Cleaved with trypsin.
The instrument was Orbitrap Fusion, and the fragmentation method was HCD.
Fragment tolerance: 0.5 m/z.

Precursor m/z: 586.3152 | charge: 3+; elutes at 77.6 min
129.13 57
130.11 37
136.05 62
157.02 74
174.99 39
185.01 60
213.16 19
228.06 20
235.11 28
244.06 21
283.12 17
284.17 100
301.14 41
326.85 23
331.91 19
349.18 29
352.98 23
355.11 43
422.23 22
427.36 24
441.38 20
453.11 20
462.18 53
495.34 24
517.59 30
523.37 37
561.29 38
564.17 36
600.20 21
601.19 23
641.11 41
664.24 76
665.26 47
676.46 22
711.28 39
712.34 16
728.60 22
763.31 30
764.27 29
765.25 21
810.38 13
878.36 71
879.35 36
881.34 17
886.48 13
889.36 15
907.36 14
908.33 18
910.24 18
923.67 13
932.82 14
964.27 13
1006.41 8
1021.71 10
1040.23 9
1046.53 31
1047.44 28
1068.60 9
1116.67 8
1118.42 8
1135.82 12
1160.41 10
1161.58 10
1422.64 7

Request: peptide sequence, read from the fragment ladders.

Precursor at m/z 586.3152 and 3+, hence neutral mass 1755.924 Da.

y ions in order from the C-terminus, measured from water plus a proton (19.018):
y1 174.99: +155.97 = R
y3 349.18: +174.19 = a gap that may be A + C, or S + S (this step gives no order)
y4 462.18: +113.00 = L/I
y5 561.29: +99.11 = V
y6 664.24: +102.95 = C
y7 763.31: +99.07 = V
y8 878.36: +115.05 = D
y10 1046.53: +168.17 = a gap that may be A + P (this step gives no order)
y11 1160.41: +113.88 = N
MH+ - last y ion: 596.52 = unidentified residues

From a start of one proton (1.007), the b ions read from the N-terminal end:
b2 185.01: +184.00 = a gap that may be A + L/I, or P + S (this step gives no order)
b3 284.17: +99.16 = V
b4 355.11: +70.94 = A
b? 711.28: +356.17 = unidentified residues

Across the two ladders, b 355.11 to the complement of y 1160.41: 242.42 = a gap that may be E + L/I, or K/Q + N (this step gives no order)

What the steps support is {184.00}VA{242.42}N{168.17}DVCVL{174.19}R; they leave the rest open. L is written for L/I.

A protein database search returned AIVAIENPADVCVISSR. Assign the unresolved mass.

184.00: AI, 184.121 by calculation
242.42: IE, 242.127 by calculation
168.17: PA, 168.090 by calculation
174.19: SS, 174.064 by calculation
The whole peptide comes to 1755.919 Da, against 1755.924 measured.

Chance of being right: 99%
Assignments: 157.02 a2 or y1-H2O, 174.99 y1, 185.01 b2, 244.06 y2-H2O, 284.17 b3, 349.18 y3, 355.11 b4, 462.18 y4, 561.29 y5, 664.24 y6, 711.28 b7, 712.34 b7 iso1, 763.31 y7, 878.36 y8, 879.35 y8 iso1, 1046.53 y10, 1160.41 y11